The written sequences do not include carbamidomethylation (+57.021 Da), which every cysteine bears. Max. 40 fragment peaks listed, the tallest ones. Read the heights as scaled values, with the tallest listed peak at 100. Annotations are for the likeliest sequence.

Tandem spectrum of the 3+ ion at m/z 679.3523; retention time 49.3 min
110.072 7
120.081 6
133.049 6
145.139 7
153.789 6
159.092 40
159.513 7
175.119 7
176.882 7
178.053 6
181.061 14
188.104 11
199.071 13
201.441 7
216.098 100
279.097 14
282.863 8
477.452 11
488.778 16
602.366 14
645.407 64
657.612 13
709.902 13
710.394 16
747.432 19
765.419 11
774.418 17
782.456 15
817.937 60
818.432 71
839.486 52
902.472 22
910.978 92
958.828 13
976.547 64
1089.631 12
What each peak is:
ion	m/z
imm. H	110.072
imm. F	120.081
imm. W	159.092
y(1)	175.119
a(2)	188.104
b(2)-17	199.071
b(2)	216.098
y(8)^2	488.778
y(5)	645.407
y(12)^2	709.902
y(13)-18^2	765.419
y(13)^2	774.418
y(14)^2	817.937
y(14)^2 M+1	818.432
y(7)	839.486
y(15)-17^2	902.472
y(15)^2	910.978
y(8)	976.547
y(9)	1089.631
Plausible peptides:
1. SQWSETDLLHGHPLFLR (confident)
PTMs: none
Elemental formula: C93H138N26O26
Explained intensity: 79%
From protein: DNA ligase 3 (LIG3, P49916)
Taxon: Homo sapiens

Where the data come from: Derived from Homo sapiens. Tandem mass spectra were obtained by HCD.